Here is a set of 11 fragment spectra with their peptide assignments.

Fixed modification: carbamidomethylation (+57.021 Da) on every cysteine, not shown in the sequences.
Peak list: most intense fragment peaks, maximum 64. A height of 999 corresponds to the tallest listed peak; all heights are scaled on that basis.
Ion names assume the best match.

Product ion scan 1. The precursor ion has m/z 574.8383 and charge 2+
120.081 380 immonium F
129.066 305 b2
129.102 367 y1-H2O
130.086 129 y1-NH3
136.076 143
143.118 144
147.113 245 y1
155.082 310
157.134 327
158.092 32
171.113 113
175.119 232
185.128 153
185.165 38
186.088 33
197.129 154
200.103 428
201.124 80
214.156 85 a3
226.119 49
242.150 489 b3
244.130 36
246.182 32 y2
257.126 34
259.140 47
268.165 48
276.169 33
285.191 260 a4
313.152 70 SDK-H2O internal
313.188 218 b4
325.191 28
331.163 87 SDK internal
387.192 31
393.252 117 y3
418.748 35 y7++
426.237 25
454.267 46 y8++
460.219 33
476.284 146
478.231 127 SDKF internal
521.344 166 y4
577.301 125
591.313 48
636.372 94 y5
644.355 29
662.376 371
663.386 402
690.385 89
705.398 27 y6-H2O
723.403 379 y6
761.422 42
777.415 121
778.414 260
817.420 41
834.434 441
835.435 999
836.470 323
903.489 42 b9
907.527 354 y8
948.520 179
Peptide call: AGIALSDKFVK
Match confidence: firm, 99%
Runners-up: n/a
Chemical formula: C53H89N13O15 | Explained intensity: 40% | Bond coverage: 9 of 10 | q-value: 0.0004

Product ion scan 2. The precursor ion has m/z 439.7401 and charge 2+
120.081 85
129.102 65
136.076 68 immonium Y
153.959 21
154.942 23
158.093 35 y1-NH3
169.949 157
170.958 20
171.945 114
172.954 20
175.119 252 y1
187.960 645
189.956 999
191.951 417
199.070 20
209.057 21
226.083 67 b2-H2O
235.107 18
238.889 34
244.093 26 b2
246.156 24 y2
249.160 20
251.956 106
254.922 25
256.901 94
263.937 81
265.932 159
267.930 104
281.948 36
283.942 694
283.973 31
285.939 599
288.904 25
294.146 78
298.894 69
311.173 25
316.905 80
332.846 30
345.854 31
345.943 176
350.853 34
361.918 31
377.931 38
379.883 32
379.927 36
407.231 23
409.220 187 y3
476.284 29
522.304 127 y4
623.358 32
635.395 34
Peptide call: ENIIYAR
Match confidence: good, 90%
Runners-up: n/a
Chemical formula: C39H63N11O12 | Explained intensity: 13% | Bond coverage: 5 of 6 | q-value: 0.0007

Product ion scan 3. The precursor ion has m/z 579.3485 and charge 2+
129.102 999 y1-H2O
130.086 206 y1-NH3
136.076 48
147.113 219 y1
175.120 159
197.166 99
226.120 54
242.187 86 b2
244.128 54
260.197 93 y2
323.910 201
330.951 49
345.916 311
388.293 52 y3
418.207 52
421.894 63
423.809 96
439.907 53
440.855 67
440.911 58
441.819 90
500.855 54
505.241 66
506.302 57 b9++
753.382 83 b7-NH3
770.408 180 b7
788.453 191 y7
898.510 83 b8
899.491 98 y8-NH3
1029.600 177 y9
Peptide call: KLQGEVDKLK
Match confidence: firm, 99%
Runners-up: n/a
Chemical formula: C51H92N14O16 | Explained intensity: 62% | Bond coverage: 6 of 9 | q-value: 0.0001

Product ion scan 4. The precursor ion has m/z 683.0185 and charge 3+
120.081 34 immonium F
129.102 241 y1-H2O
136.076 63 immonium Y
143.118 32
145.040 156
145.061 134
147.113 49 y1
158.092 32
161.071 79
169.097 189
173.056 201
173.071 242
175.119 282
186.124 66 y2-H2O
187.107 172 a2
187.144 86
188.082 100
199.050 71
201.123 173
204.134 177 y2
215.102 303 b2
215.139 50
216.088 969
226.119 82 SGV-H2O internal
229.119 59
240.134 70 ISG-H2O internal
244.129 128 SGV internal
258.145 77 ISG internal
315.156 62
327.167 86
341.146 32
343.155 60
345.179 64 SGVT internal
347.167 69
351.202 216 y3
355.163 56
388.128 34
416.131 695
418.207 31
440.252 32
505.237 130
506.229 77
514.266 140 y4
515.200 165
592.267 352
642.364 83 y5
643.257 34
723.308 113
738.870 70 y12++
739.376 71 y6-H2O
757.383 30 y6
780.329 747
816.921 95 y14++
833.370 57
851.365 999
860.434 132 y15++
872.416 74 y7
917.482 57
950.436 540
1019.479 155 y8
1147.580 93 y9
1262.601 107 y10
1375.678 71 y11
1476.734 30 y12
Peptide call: VDISGVTLDKFDDKYFGK
Match confidence: firm, 99%
Runners-up: n/a
Chemical formula: C94H143N21O30 | Explained intensity: 28% | Bond coverage: 15 of 17 | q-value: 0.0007

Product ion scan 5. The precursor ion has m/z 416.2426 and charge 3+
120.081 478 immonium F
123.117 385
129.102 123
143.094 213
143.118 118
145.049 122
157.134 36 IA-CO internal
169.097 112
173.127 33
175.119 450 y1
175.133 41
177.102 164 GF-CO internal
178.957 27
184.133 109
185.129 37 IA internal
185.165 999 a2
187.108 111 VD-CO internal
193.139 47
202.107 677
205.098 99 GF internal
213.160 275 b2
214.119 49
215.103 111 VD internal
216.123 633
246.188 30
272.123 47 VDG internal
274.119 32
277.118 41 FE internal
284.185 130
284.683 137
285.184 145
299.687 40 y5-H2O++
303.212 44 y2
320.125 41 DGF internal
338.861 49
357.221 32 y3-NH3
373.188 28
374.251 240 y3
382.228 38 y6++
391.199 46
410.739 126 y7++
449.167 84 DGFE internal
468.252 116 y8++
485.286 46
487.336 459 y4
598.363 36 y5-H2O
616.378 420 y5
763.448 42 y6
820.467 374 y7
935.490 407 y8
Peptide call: VLVDGFEIAKR
Match confidence: firm, 99%
Runners-up: n/a
Chemical formula: C57H95N15O16 | Explained intensity: 62% | Bond coverage: 9 of 10 | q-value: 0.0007

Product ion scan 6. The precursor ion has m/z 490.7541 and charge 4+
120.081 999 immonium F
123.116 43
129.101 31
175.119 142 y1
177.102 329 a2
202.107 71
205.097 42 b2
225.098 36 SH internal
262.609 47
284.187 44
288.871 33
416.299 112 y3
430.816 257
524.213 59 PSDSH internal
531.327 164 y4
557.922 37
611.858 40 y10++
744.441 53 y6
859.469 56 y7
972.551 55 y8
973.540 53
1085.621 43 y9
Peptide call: GFFPSDSHLLDNVDKIR
Match confidence: firm, 99%
Runners-up: n/a
Chemical formula: C88H134N24O27 | Explained intensity: 78% | Bond coverage: 9 of 16 | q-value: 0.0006

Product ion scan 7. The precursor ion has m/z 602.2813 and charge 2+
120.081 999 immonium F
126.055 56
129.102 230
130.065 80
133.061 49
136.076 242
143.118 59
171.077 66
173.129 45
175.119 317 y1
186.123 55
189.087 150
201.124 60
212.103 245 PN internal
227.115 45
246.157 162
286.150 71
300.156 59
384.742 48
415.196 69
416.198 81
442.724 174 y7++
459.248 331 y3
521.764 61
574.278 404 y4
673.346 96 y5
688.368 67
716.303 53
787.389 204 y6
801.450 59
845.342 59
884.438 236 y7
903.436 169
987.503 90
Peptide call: GDFPNVDHFR
Match confidence: firm, 99%
Runners-up: n/a
Chemical formula: C54H74N16O16 | Explained intensity: 58% | Bond coverage: 6 of 9 | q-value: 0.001

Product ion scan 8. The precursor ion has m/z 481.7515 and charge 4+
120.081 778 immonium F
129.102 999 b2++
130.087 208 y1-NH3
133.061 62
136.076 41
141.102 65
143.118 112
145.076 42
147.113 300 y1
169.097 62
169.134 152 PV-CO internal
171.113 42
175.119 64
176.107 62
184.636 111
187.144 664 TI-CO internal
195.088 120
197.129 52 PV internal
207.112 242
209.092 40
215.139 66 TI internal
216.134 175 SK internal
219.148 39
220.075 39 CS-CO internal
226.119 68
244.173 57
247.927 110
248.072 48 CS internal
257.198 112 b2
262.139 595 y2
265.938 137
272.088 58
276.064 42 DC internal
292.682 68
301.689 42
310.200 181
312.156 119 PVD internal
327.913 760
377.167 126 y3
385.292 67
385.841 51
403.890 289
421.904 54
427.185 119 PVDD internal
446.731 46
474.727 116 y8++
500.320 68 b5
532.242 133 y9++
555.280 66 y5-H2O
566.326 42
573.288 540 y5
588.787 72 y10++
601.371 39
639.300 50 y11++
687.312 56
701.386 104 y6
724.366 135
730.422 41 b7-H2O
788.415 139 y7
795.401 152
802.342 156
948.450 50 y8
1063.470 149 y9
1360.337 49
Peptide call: KKGVSFTIDCSKPVDDK
Match confidence: firm, 99%
Runners-up: n/a
Chemical formula: C83H138N22O28S | Explained intensity: 62% | Bond coverage: 12 of 16 | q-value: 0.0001

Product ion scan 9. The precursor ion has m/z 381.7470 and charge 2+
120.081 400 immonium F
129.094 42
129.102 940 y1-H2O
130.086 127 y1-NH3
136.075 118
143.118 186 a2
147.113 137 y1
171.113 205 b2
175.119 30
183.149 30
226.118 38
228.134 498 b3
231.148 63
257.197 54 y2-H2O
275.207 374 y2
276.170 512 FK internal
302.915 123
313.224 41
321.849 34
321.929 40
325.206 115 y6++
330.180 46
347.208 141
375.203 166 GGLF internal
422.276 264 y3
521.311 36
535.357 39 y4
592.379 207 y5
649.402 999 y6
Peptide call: LGGLFKK
Match confidence: firm, 99%
Runners-up: n/a
Chemical formula: C37H63N9O8 | Explained intensity: 87% | Bond coverage: 6 of 6 | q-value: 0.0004

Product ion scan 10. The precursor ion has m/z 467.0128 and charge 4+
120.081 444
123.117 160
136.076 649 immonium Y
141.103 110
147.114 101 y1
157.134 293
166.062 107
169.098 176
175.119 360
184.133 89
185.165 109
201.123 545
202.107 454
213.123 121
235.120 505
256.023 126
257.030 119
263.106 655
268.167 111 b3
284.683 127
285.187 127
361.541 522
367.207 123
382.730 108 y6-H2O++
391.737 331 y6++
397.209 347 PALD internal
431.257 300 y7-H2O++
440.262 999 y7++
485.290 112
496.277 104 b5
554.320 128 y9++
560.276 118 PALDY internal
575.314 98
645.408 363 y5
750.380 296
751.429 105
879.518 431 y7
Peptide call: VPALDYVDIPHTQIRK
Match confidence: good, 90%
Runners-up: n/a
Chemical formula: C85H137N23O24 | Explained intensity: 41% | Bond coverage: 7 of 15 | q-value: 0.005

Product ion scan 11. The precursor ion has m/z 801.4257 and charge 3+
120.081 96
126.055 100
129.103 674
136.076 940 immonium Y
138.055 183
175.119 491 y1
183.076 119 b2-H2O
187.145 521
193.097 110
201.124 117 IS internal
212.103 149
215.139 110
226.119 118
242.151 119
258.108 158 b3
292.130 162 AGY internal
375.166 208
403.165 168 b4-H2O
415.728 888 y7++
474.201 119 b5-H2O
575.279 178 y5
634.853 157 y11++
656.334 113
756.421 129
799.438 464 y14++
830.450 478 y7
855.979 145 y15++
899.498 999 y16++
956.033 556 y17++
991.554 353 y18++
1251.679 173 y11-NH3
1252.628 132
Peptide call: EAGYAISLSNKPLLDVRPSSER
Match confidence: good, 90%
Runners-up: n/a
Chemical formula: C104H172N30O35 | Explained intensity: 71% | Bond coverage: 10 of 21 | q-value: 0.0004

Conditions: The specimen is from Arabidopsis thaliana. The sample: material: seedlings; time: 10 days growth; medium: liquid half-strength Murashige and Skoog with 1% sucrose; extract: microsomal fraction, anti-GFP immunoprecipitation. Enzymatic digestion was performed using trypsin. MS instrument: Q Exactive HF | fragmentation: HCD.